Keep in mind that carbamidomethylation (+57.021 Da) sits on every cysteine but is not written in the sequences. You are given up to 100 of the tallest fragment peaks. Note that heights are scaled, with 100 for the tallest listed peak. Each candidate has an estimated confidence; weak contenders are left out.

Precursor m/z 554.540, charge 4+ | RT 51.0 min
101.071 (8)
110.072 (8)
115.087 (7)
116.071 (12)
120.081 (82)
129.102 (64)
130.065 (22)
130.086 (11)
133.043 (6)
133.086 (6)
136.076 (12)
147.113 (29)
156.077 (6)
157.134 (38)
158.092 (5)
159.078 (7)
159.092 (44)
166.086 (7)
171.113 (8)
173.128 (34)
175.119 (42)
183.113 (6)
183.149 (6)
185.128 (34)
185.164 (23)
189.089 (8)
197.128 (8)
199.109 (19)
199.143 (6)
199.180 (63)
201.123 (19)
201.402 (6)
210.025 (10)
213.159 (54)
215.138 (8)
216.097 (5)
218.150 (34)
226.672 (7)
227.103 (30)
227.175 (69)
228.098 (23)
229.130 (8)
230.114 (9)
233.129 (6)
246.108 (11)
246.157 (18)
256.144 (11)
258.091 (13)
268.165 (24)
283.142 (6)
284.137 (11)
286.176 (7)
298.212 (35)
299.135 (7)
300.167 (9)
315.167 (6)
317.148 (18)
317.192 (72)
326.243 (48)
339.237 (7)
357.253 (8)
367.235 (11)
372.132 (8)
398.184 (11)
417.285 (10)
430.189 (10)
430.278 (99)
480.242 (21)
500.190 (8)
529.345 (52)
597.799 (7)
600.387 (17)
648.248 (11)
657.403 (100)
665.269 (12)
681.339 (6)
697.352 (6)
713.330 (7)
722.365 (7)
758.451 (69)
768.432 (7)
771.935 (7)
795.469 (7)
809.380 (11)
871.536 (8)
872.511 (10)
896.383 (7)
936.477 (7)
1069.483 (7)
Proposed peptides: {"GKEDPWN[Deamidated]SITSGALTGAVLAAR": "95%", "GKEDPWNSITSGALTGAVLAAR via the M+1 peak": "5%"}
Monoisotopic mass: 2214.1281 Da
Protein match: Mitochondrial import inner membrane translocase subunit Tim17-B (TIMM17B, O60830)
Protein positions: 85-106
Organism: Homo sapiens
Neutral mass: 2214.131 Da
Labelled peaks, taking the likeliest candidate:
- 158.092: y1-NH3
- 159.092: imm(W)
- 175.119: y1
- 216.097: int. SGA
- 228.098: int. TSG-H2O
- 229.130: y2-NH3
- 230.114: int. TGA
- 246.108: int. TSG
- 246.157: y2
- 268.165: int. ALT-H2O
- 286.176: int. ALT
- 300.167: y3-NH3
- 315.167: b3
- 317.148: int. TSGA
- 317.192: y3
- 430.189: b4
- 430.278: y4
- 529.345: y5
- 600.387: y6
- 657.403: y7
- 713.330: b6
- 758.451: y8
- 871.536: y9

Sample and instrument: The specimen is from Homo sapiens. Recorded for this sample: material: ejaculated spermatozoa. Digestion enzyme: trypsin. Spectra were acquired by HCD fragmentation.